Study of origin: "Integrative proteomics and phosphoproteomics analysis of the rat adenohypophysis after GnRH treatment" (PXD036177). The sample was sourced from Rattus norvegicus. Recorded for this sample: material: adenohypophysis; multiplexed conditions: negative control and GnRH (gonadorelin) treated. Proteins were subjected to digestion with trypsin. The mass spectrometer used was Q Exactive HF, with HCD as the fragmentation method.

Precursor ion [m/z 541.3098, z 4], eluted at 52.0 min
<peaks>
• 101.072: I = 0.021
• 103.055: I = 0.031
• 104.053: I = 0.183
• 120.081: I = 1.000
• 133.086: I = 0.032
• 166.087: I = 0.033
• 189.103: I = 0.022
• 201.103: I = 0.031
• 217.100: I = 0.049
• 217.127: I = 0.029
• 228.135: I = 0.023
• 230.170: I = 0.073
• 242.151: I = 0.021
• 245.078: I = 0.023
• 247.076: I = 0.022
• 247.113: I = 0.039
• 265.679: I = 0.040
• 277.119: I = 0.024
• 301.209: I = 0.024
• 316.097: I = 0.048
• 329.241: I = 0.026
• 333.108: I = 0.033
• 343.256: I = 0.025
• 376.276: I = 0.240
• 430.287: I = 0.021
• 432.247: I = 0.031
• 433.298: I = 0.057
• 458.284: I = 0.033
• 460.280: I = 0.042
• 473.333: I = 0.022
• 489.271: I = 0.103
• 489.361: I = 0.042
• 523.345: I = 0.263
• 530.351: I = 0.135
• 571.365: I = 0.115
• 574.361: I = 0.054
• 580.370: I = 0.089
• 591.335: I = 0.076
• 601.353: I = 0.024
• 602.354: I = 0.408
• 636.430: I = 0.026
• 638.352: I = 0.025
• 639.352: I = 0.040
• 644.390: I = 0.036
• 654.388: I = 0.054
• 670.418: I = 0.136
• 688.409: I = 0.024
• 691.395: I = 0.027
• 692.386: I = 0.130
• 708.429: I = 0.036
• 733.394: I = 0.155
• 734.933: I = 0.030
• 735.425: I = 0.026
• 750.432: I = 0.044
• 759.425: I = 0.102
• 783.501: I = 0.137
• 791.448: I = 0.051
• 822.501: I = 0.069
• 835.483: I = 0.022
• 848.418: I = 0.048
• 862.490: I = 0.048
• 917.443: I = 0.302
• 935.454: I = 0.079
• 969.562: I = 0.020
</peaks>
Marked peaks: 376.28 -> y1 +K[+229.1629] | 433.30 -> y2 +G | 530.35 -> y3 +P | 265.68 -> y3^2+ | 644.39 -> y4 +N | 430.29 -> b2 +[+229.1629]-TV | 692.39 -> b4 +FD | 791.45 -> b5 +V | 862.49 -> b6 +A | 120.08 -> imm F | 230.17 -> intact tag
Proposed peptide: [+229.1629]-TVFDVAVDELSLNPGK[+229.1629] 0.99
Modifications: a TMT 6/10/11-plex tag on the N-terminus and a TMT 6/10/11-plex tag on K16 | Formula: C92[13C]8H162N20[15N]2O30 | Monoisotopic mass: 2161.2036 Da | Error: +3.0 ppm | Bond coverage: 8 of 15 | Protein: Hexokinase-2 (Hk2, P27881) | Location: 723-738 | Organism: Rattus norvegicus | Neutral mass: 2161.210 Da